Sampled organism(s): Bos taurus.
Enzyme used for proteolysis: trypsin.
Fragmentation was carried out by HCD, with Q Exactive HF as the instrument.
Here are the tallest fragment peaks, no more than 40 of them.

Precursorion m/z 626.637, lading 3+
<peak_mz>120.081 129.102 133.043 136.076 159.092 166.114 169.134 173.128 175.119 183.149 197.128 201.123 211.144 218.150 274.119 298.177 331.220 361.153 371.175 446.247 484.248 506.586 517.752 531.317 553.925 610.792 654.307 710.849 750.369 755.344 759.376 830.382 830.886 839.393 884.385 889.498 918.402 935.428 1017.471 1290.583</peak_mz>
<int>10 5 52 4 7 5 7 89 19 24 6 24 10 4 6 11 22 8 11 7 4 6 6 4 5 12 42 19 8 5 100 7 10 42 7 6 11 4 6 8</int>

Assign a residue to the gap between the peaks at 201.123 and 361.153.
The gap is 160.030, which matches cysteine (C) with carbamidomethylation, residue mass 160.031.

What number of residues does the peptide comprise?
Residues: 15.

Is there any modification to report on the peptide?
Yes (carbamidomethylation on C3).

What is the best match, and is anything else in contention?
* SLC[+57.0215]PISWVSTWDDRR - 99%

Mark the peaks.
133.04: C(cam) immonium, 159.09: W immonium, 166.11: y2^2, 173.13: a2, 175.12: y1, 183.15: int. PI-CO, 201.12: b2, 211.14: int. PI, 274.12: int. LC[+57.0215], 298.18: int. PIS, 331.22: y2, 361.15: b3, 371.18: int. LC[+57.0215]P, 446.25: y3, 506.59: y12^3, 517.75: y8^2, 610.79: y9^2, 654.31: y10^2, 710.85: y11^2, 750.37: y12-H2O^2, 759.38: y12^2, 830.38: y6-H2O, 830.89: y13-NH3^2, 839.39: y13^2, 918.40: y7-NH3, 935.43: y7, 1017.47: y8-NH3, 1290.58: y10-NH3